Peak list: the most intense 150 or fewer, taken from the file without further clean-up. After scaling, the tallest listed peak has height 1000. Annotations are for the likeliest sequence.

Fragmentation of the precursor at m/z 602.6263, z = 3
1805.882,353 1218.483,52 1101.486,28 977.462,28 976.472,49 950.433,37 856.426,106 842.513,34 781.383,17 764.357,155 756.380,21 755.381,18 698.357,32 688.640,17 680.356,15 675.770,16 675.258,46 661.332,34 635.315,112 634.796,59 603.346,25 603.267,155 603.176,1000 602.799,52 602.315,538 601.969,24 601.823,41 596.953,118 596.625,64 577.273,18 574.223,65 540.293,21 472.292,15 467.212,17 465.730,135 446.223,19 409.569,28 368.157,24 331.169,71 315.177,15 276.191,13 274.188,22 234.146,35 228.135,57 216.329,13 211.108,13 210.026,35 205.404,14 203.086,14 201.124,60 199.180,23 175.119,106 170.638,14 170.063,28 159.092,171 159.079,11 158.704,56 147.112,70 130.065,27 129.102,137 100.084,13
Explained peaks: immonium W (159.092) | y6 (764.357) | y1-H2O (129.102) | precursor-NH3+++ (596.953) | y5 (635.315) | b9 (856.426) | y1 (147.112) | precursor-H2O+++ (596.625) | y7 (950.433) | y2 (234.146) | b7 (698.357) | b5 (540.293) | b11-H2O++ (577.273) | b8 (755.381) | y7-NH3++ (467.212) | b3 (315.177)
Best candidate: SARPQTGGTWESQWSK
Chance of being right: 0.99
Next best: nothing close
Formula: C78H116N24O26
Intensity explained: 24%
Bond coverage: 9 of 15
Protein match: Armadillo repeat-containing protein 10 (ARMC10, Q8N2F6)
Residues: 62-77
Species: Homo sapiens
Neutral mass: 1804.857 Da
Order not shown by the fragments: S1-R3, P4-Q5, T6-G7, S12-W14

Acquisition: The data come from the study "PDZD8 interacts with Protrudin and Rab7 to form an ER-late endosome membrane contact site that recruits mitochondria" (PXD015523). Biological source: Homo sapiens. Sample details: strain: HCT116; material: cells; treatment: DSP crosslinking; extract: immunoprecipitation, on-bead tryptic digest. The proteins underwent trypsin digestion. Instrument used: Q Exactive Plus. Charge deconvolution was applied to those fragments whose charge was readable.